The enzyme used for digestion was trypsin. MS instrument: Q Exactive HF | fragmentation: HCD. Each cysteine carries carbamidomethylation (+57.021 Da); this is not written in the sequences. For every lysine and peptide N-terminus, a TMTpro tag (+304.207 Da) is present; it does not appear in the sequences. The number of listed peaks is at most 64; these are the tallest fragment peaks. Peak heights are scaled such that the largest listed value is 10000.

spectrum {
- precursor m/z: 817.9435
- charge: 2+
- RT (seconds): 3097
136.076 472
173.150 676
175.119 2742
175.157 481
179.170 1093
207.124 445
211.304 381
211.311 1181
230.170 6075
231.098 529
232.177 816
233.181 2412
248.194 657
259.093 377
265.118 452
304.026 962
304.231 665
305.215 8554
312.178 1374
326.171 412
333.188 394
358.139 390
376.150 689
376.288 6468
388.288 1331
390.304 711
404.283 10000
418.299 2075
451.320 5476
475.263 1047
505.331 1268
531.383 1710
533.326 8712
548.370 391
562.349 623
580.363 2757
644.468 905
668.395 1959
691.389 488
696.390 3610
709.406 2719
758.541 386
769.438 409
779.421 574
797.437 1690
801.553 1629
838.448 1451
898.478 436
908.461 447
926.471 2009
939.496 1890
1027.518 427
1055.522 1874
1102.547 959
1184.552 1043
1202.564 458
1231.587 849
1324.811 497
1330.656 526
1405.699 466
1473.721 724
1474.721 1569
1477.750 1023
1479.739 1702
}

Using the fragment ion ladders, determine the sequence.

Precursor record: m/z 817.9435 | charge 2+ | neutral mass 1633.872 Da.

Beginning at water plus a proton (19.018), read the y ions from the C-terminus:
y1 451.320: +432.302 = K(+304.21)
y2 580.363: +129.043 = E
y3 709.406: +129.043 = E
y4 838.448: +129.042 = E
y5 939.496: +101.048 = T
Final y -> MH+: 695.38 = a stretch that the mass alone does not identify

In the b series, reading runs from the N-terminus and begins at a proton (1.007):
b1 404.283: +403.276 = V with the terminal +304.21
b2 533.326: +129.043 = E
b3 696.390: +163.064 = Y
b4 797.437: +101.047 = T
b5 926.471: +129.034 = E
b6 1055.522: +129.051 = E
From the end of the b ladder to the whole peptide (MH+, less water): 561.35 = possibly E + K(+304.21) (order not shown)

The spectrum is assigned to VEYTEEEK, calculated mass 1633.870 Da.

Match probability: 0.99
Peak assignments: 136.076 imm(Y) | 231.098 int TE | 259.093 int EE | 265.118 int YT | 305.215 tag ion | 376.288 a1 | 404.283 b1 | 451.320 y1 | 505.331 a2 | 533.326 b2 | 562.349 y2-H2O | 580.363 y2 | 668.395 a3 | 691.389 y3-H2O | 696.390 b3 | 709.406 y3 | 769.438 a4 | 779.421 b4-H2O | 797.437 b4 | 838.448 y4 | 908.461 b5-H2O | 926.471 b5 | 939.496 y5 | 1055.522 b6